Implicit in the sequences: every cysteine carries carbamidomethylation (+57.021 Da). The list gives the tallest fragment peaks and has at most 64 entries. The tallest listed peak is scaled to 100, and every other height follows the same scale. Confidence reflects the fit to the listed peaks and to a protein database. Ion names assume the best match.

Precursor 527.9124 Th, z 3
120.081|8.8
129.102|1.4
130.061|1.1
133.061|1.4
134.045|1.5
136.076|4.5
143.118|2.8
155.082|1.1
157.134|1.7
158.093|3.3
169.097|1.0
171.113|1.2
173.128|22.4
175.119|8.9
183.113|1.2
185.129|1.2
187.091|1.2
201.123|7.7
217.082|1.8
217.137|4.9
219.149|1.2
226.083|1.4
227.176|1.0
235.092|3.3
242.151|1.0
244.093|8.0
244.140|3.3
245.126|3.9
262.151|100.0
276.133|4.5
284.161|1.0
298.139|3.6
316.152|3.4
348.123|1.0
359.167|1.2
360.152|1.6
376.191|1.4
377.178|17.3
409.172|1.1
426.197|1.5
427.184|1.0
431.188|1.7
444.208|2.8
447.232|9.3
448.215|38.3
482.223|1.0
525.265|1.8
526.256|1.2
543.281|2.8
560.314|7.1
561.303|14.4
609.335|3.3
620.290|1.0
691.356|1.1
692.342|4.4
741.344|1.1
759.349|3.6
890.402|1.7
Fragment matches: 157.13 = internal IA-CO | 158.09 = y1-NH3 | 173.13 = a2 | 175.12 = y1 | 183.11 = b2-H2O | 185.13 = internal IA | 201.12 = b2 | 217.08 = internal TD | 244.09 = internal DQ | 244.14 = y2-H2O | 245.13 = y2-NH3 | 262.15 = y2 | 298.14 = b3-H2O | 316.15 = b3 | 348.12 = internal TDM | 359.17 = y3-H2O | 360.15 = y3-NH3 | 377.18 = y3 | 426.20 = b4-H2O | 427.18 = b4-NH3 | 431.19 = y4-NH3 | 444.21 = b4 | 448.22 = y4 | 525.27 = b5-H2O | 526.26 = b5-NH3 | 543.28 = b5 | 561.30 = y5 | 692.34 = y6 | 741.34 = b7-H2O | 759.35 = b7 | 890.40 = b8
Shortlist:
- SLDQVTDMMIAN[+0.9840]SR [near certain, 99%]
Mods: deamidation on N12; Formula: C63H108N18O25S2; Theoretical neutral mass: 1580.7174 Da; Explained intensity: 79%; Organism: Homo sapiens; Precursor neutral mass: 1580.715 Da

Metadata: Sampled organism(s): Homo sapiens. Digestion was done with trypsin. Dissociation method: HCD.